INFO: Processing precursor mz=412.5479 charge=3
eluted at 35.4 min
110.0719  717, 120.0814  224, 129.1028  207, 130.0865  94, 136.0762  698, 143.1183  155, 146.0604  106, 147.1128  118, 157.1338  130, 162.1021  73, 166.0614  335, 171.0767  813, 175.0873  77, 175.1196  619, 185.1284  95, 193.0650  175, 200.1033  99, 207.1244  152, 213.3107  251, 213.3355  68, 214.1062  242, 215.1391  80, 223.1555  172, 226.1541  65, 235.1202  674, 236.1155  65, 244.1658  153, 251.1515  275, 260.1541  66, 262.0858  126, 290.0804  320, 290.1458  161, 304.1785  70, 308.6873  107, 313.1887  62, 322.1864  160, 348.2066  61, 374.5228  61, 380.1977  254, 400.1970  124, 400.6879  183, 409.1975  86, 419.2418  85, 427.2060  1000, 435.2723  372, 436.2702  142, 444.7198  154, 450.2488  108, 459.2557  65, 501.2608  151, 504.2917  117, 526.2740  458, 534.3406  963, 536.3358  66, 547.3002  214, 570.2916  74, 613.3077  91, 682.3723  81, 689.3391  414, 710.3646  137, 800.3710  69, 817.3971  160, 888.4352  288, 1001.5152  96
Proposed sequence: PHLAQYVHDR, 99%
Monoisotopic mass: 1234.6207 Da | Precursor mass error: +0.9 ppm | Bonds covered: 9 of 9 | Protein: Alpha-galactosidase (naga, A0A0R4IJL2) | Protein positions: 104-113 | Species: Danio rerio | Measured neutral mass: 1234.622 Da
Peaks accounted for: 110.0719: imm(H); 136.0762: imm(Y); 157.1338: LA-CO internal; 175.1196: y1; 185.1284: LA internal; 200.1033: AQ internal; 207.1244: a2; 214.1062: y3 2+; 223.1555: HL-CO internal; 235.1202: b2; 251.1515: HL internal; 290.1458: y2; 313.1887: LAQ internal; 322.1864: HLA internal; 348.2066: b3; 380.1977: y9 3+; 400.1970: y6-H2O 2+; 400.6879: y6-NH3 2+; 409.1975: y3-H2O; 419.2418: b4; 427.2060: y3; 444.7198: y7 2+; 450.2488: HLAQ internal; 501.2608: y8 2+; 526.2740: y4; 547.3002: b5; 682.3723: a6; 689.3391: y5; 710.3646: b6; 800.3710: y6-NH3; 817.3971: y6; 888.4352: y7; 1001.5152: y8

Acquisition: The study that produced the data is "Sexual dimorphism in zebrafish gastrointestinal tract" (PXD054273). Taxonomy: Danio rerio. Proteins were proteolysed with trypsin. Tandem mass spectra were obtained on Q Exactive HF by means of HCD fragmentation.